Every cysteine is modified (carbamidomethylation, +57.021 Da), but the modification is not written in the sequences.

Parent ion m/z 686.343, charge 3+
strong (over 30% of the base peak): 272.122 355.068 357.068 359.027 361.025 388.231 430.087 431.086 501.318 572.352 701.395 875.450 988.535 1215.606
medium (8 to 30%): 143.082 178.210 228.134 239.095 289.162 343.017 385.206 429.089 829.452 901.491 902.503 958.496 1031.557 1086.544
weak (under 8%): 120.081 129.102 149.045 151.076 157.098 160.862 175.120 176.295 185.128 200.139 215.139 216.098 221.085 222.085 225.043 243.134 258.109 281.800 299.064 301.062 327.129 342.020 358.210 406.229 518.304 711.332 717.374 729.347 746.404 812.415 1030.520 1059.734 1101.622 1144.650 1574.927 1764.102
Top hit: (carb)-VELENTLEQEQEALVNR (0.90)
Chemical formula: C85H141N25O34
Explained intensity: 33%
Cleavages seen: 14 of 16
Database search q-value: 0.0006
Measured neutral mass: 2056.007 Da
Order taken from the database: E4-T6
Annotated peaks:
mz,ion
175.120,y1
289.162,y2
388.231,y3
501.318,y4
572.352,y5
701.395,y6
829.452,y7
958.496,y8
1086.544,y9
1215.606,y10
143.082,b1
272.122,b2
385.206,b3
729.347,b6
812.415,y7-NH3
406.229,y7-H2O^2
711.332,b6-H2O

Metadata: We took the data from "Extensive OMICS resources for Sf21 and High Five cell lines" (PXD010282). Species listed for the study: Spodoptera frugiperda and Trichoplusia ni. The sample: strain: High Five; material: cells; extract: tryptic peptides, high pH reversed-phase prefractionated; method: MaxQuant Andromeda peak list, HCD FTMS. The peptides come from proteins digested with trypsin. Where isotope peaks gave a fragment's charge, it was converted to its singly charged m/z.